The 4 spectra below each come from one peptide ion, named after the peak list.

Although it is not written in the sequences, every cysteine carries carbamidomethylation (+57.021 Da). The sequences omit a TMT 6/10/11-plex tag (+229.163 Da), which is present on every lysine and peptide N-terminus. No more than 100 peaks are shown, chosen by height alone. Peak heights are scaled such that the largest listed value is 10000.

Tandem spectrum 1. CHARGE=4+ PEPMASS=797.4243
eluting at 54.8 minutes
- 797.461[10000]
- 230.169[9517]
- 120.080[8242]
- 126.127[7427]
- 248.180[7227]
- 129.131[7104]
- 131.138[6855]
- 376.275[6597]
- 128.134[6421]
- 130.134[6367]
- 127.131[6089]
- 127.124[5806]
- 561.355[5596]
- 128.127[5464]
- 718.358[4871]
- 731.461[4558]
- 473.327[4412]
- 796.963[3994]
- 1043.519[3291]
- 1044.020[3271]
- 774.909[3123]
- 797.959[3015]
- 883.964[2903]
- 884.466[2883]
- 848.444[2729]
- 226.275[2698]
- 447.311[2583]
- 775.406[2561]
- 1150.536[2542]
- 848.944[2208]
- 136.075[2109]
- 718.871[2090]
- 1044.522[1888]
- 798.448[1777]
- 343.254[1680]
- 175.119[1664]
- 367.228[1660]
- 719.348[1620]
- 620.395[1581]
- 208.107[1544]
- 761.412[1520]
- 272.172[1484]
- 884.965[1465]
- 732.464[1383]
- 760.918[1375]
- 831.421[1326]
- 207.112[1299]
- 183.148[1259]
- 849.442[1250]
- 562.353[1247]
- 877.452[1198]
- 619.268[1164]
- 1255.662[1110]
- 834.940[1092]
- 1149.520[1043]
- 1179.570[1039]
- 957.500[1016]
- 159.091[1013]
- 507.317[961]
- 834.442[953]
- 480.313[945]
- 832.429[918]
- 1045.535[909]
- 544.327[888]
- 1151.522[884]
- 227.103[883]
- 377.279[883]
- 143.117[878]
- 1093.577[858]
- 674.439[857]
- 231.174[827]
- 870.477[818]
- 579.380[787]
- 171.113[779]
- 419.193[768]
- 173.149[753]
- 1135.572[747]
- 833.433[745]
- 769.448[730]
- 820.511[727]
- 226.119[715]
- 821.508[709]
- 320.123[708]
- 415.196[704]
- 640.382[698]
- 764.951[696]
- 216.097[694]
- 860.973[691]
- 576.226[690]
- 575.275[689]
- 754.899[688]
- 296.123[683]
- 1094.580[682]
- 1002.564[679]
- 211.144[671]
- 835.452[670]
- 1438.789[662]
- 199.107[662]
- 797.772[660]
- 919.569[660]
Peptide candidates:
  HLVGGERDPMNLFAFGDVDGVGINAK	99%
Theoretical neutral mass: 3185.6697 Da
Fragment ions: whole tag 230.169 | imm. F 120.080 | reporter ion 126.127 | reporter ion 129.131 | reporter ion 131.138 | y1 376.275 | reporter ion 128.134 | reporter ion 130.134 | reporter ion 127.131 | reporter ion 127.124 | y3 561.355 | reporter ion 128.127 | b11++ 718.358 | y5 731.461 | b17++ 1043.519 | b17++ 13C 1044.020 | b12++ 774.909 | b14++ 883.964 | b14++ 13C 884.466 | b13++ 848.444 | y2 447.311 | b12++ 13C 775.406 | b13++ 13C 848.944 | b17++ 13C2 1044.522 | b1 367.228 | b14++ 13C2 884.965 | y5 13C 732.464 | b13++ 13C2 849.442 | y11-H2O 1255.662 | b15++ 957.500 | b2 480.313 | y3-NH3 544.327 | y1 13C 377.279 | b8 1093.577 | y4 674.439 | whole tag 13C 231.174 | b3 579.380 | FGDV internal 419.193 | FGD internal 320.123 | b8 13C 1094.580 | y8 1002.564

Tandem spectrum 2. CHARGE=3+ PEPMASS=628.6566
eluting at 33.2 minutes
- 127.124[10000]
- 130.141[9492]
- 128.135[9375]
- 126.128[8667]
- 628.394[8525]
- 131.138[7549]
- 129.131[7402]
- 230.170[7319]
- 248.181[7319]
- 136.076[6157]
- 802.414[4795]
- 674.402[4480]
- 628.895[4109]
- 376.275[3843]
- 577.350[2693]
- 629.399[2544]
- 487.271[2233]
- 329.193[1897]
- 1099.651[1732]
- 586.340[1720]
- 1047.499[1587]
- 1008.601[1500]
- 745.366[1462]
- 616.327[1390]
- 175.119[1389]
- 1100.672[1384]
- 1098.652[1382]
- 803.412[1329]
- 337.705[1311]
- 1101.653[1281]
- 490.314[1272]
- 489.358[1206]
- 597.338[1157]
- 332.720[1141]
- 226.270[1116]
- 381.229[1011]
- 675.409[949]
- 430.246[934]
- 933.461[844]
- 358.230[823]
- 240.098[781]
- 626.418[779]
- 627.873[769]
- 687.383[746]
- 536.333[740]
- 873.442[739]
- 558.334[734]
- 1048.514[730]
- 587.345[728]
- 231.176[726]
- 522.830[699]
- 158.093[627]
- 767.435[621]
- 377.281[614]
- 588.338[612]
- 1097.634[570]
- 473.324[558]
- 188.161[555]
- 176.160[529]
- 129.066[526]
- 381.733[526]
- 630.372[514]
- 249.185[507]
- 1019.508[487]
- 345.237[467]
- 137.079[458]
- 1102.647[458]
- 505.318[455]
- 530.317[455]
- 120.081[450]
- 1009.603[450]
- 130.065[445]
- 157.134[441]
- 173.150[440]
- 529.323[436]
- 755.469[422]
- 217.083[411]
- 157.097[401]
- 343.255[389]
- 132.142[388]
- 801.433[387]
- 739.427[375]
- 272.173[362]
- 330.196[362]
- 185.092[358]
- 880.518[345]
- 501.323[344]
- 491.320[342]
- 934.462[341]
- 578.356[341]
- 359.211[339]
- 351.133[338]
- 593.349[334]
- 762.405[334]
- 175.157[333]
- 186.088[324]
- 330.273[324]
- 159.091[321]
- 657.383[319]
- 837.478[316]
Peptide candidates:
  QEVTDMNYPSNK	99%
Theoretical neutral mass: 1882.9501 Da
Fragment ions: reporter ion 127.124 | reporter ion 130.141 | reporter ion 128.135 | reporter ion 126.128 | reporter ion 131.138 | reporter ion 129.131 | whole tag 230.170 | imm. Y 136.076 | b5 802.414 | y4 674.402 | y1 376.275 | y3 577.350 | b2 487.271 | y4-NH3++ 329.193 | b3 586.340 | b7 1047.499 | b5 13C 803.412 | y4++ 337.705 | y2 490.314 | y4 13C 675.409 | b6 933.461 | b1 358.230 | b4 687.383 | b3 13C 587.345 | whole tag 13C 231.176 | y1 13C 377.281 | a7 1019.508 | imm. Y 13C 137.079 | reporter ion 13C 132.142 | y2 13C 491.320 | b6 13C 934.462 | y3 13C 578.356

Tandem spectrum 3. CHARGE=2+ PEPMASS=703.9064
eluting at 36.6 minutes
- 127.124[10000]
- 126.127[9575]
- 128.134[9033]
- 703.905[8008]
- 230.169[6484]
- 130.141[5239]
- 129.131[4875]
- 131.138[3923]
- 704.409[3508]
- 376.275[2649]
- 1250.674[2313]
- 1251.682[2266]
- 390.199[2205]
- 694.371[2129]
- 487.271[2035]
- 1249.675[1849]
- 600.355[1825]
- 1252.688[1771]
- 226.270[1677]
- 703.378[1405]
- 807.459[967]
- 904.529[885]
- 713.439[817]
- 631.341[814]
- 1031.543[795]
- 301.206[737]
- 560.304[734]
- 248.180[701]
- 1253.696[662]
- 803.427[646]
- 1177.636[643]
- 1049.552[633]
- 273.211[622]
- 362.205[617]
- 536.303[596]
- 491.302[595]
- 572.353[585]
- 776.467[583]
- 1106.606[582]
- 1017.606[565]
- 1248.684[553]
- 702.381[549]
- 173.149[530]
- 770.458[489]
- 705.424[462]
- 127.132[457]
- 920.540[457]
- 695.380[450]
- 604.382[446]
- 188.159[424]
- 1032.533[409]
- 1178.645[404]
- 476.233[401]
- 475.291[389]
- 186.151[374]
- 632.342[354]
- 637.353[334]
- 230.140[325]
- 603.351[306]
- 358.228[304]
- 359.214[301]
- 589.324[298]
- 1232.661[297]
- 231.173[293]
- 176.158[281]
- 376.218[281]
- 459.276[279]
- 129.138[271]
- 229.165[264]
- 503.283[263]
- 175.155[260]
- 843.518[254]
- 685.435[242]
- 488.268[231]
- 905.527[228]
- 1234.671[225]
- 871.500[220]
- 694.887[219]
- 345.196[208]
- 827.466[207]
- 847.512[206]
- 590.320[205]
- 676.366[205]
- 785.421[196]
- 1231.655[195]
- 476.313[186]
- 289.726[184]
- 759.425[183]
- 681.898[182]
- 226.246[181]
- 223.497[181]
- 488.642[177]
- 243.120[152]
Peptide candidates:
  AGELIGTCK	99%
Theoretical neutral mass: 1405.8005 Da
Fragment ions: reporter ion 127.124 | reporter ion 126.127 | reporter ion 128.134 | parent++ 703.905 | whole tag 230.169 | reporter ion 130.141 | reporter ion 129.131 | reporter ion 131.138 | parent++ 13C 704.409 | y1 376.275 | y4 694.371 | b3 487.271 | b4 600.355 | y5 807.459 | b5 713.439 | b8 1031.543 | b1 301.206 | a1 273.211 | y2 536.303 | y8 1106.606 | b6 770.458 | reporter ion 127.132 | y6 920.540 | y4 13C 695.380 | y3 637.353 | b2 358.228 | whole tag 13C 231.173 | a3 459.276 | reporter ion 129.138 | a7 843.518 | b7 871.500 | y4-H2O 676.366

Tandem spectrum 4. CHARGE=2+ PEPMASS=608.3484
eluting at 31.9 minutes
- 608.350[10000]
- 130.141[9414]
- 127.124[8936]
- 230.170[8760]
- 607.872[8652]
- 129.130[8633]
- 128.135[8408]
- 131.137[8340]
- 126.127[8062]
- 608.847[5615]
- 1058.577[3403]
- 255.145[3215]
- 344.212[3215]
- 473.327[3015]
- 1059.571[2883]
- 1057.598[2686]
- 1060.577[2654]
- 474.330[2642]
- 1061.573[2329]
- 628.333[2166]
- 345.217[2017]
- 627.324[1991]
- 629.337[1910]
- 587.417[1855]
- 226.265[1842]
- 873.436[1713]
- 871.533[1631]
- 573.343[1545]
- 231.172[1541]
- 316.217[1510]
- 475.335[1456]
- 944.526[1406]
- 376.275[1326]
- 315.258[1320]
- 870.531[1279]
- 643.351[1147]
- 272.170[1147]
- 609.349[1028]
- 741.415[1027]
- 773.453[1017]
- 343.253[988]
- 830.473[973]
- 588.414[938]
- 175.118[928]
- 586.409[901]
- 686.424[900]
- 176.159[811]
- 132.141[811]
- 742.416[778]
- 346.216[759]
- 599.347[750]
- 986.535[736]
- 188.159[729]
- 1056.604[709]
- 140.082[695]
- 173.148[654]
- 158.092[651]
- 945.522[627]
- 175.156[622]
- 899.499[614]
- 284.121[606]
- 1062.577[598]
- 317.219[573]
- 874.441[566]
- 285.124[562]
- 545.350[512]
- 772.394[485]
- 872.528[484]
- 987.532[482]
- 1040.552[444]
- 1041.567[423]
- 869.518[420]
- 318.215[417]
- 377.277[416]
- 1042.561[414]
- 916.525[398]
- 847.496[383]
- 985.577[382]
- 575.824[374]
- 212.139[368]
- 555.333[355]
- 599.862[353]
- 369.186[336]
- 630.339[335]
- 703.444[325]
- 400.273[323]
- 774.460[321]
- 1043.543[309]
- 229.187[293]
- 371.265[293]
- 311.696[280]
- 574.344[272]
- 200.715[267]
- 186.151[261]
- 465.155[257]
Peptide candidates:
  LTELSGNPR	99%
Theoretical neutral mass: 1214.6822 Da
Fragment ions: reporter ion 130.141 | reporter ion 127.124 | whole tag 230.170 | reporter ion 129.130 | reporter ion 128.135 | reporter ion 131.137 | reporter ion 126.127 | y2-NH3 255.145 | y8 873.436 | b3 573.343 | whole tag 13C 231.172 | b7 944.526 | a1 315.258 | y6 643.351 | y2 272.170 | b5 773.453 | b1 343.253 | b6 830.473 | y1 175.118 | b4 686.424 | reporter ion 13C 132.141 | parent-H2O++ 599.347 | y1-NH3 158.092 | b7 13C 945.522 | y8 13C 874.441 | a3 545.350 | y7 772.394 | b8 1041.567 | a7 916.525 | b3-H2O 555.333 | y3-NH3 369.186 | b5 13C 774.460 | b3 13C 574.344

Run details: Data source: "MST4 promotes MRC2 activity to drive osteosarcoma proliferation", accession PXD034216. Sample organism: Homo sapiens. Sample details: strain: SaOS-2; material: osteosarcoma cells; tmt mix: MST4 overexpression and empty vector control, three replicates each. Peptides were generated by digestion with trypsin. MS instrument: Orbitrap Fusion | fragmentation: HCD.